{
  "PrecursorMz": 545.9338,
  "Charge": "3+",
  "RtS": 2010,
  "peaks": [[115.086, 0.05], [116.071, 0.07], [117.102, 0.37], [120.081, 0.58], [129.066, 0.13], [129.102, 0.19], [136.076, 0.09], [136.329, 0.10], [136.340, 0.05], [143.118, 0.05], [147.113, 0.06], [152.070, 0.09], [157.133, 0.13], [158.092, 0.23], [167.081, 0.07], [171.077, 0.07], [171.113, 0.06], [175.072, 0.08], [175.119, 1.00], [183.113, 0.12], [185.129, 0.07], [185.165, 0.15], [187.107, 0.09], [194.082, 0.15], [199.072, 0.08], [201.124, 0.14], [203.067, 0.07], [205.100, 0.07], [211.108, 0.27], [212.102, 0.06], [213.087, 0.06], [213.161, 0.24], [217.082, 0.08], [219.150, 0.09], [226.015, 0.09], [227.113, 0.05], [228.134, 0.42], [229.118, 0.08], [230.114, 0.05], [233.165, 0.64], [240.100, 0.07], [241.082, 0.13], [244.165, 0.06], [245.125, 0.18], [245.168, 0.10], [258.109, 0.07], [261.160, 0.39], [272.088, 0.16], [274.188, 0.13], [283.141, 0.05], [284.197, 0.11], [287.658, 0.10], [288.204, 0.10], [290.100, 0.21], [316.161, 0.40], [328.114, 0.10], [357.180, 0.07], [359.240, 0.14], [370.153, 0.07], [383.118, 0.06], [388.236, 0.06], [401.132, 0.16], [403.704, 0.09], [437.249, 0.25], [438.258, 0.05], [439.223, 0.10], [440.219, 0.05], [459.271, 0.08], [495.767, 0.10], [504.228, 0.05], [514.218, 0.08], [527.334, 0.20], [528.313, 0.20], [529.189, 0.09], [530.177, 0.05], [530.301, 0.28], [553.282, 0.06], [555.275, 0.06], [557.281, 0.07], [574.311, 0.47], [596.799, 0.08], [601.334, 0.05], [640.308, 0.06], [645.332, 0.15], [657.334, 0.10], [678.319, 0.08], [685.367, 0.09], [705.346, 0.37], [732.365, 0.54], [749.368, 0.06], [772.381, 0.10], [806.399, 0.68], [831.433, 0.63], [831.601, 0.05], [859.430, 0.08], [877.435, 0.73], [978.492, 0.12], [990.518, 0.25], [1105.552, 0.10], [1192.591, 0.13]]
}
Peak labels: Imm-Y (136.08), y1-NH3 (158.09), y1 (175.12), b2-NH3 (211.11), b2 (228.13), int SSD-H2O (272.09), y2 (274.19), y4^2+ (287.66), int SSD (290.10), b3 (357.18), int TMH (370.15), y6^2+ (403.70), y3 (437.25), y7^2+ (439.22), y8^2+ (495.77), b5-NH3 (514.22), y9^2+ (553.28), y4-NH3 (557.28), y4 (574.31), y10^2+ (596.80), y11^2+ (640.31), y5 (705.35), y6 (806.40), y7-H2O (859.43), y7 (877.44), y8 (990.52), y9 (1105.55), y10 (1192.59)
ID: VQESSDLATMHYVR (99%)
Formula: C69H110N20O24S; Monoisotopic mass: 1634.7723 Da; Cleavages seen: 12 of 13; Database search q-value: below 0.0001; Neutral mass: 1634.780 Da; Order not fixed by the main ion series: V1-Q2

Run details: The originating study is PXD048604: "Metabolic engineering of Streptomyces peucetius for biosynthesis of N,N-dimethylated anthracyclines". Species: Streptomyces peucetius subsp. caesius. The industrial Streptomyces peucetius strain G001 was engineered with aclarubicin and rhodomycin pathway genes and a dnrS deletion to produce N,N-dimethylated anthracyclines. Label-free quantitative proteomics of the engineered strain MAG304, grown in E1 medium and harvested after 2, 3 or 4 days, was used to check whether the P450 DoxA is abundant enough. The peptides result from digestion with trypsin. Spectra were recorded on Q Exactive HF using HCD fragmentation.